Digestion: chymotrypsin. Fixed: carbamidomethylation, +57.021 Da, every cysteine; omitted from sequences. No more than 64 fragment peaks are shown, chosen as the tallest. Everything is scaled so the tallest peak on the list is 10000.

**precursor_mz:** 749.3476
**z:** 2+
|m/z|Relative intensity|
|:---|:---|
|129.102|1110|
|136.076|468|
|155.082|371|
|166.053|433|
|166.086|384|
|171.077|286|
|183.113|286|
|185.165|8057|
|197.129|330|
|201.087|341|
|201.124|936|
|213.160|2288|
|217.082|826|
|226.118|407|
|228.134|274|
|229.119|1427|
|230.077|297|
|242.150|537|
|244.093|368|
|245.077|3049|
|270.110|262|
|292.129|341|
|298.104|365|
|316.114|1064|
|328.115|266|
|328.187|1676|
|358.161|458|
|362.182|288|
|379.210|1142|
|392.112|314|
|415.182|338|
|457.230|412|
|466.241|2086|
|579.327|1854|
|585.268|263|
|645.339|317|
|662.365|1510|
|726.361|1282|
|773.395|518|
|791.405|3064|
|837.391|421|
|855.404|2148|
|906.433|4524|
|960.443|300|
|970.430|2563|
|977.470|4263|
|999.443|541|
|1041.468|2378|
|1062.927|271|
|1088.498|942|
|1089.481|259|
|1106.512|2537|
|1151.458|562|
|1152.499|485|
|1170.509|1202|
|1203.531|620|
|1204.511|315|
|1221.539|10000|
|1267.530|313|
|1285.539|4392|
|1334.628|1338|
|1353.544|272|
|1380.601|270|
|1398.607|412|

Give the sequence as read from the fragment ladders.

A precursor at m/z 749.3476 with charge 2+ means a neutral mass of 1496.681 Da.

y fragments, read from the C-terminus, starting with one water and one proton (19.018):
y1 166.086: +147.068 = F
y3 379.210: +213.124 = a gap, perhaps G + R, or N + V
y4 466.241: +87.031 = S
y5 579.327: +113.086 = L/I
y6 726.361: +147.034 = M(+15.99)
y7 855.404: +129.043 = E
y8 970.430: +115.026 = D
y9 1041.468: +71.038 = A
y10 1170.509: +129.041 = E
y11 1285.539: +115.030 = D
Spacing between the final y ion and MH+: 212.15 = a gap, perhaps L/I + V

b ladder as read from the N-terminus, with a proton (1.007) as the base:
b2 213.160: +212.153 = a gap, perhaps L/I + V
b3 328.187: +115.027 = D
b4 457.230: +129.043 = E

From these steps alone: (212.153 Da)DEADEM(+15.99)LS(213.124 Da)F. Read L as L or I.

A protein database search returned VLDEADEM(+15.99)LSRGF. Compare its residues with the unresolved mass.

- VL: calculated 212.152, observed 212.153
- RG: calculated 213.123, observed 213.124
Calculated mass 1496.682 Da; observed 1496.681 Da.

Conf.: 99%
Interpreted peaks: y1 (166.086), y3 (379.210), y4 (466.241), y5 (579.327), y6 (726.361), y7 (855.404), y8 (970.430), y9 (1041.468), y10 (1170.509), y11 (1285.539), b2 (213.160), b3 (328.187), b4 (457.230), y3-NH3 (362.182), y6-CH4SO (662.365), y7-CH4SO (791.405), y7-H2O (837.391), y8-CH4SO (906.433), y9-CH4SO (977.470), y10-CH4SO (1106.512), y10-H2O (1152.499), y11-CH4SO (1221.539), y11-H2O (1267.530), y12-CH4SO (1334.628), y12-H2O (1380.601), a2 (185.165), internal-LS-H2O (183.113), internal-EA (201.087), internal-LS (201.124), internal-DE-CO (217.082), internal-LD (229.119), internal-DE (245.077), internal-DEA-H2O (298.104), internal-DEA (316.114), internal-LDE (358.161), internal-DEM(+15.99) (392.112)